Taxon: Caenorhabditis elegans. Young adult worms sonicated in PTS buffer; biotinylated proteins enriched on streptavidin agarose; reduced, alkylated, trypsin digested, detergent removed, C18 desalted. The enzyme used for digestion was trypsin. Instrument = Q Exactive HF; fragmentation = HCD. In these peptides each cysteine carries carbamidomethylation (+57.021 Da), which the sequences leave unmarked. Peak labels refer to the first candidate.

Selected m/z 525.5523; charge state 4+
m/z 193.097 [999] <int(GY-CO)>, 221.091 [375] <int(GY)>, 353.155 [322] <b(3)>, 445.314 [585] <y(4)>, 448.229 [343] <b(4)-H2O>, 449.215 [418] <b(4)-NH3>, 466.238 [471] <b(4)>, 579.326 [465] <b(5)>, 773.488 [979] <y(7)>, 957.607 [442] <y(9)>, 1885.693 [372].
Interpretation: QSHLILTGYEALNTLLGKK
Estimated confidence: 0.90
Monoisotopic mass: 2098.1786 Da; Explained intensity: 94%; Cleavages seen: 6 of 18; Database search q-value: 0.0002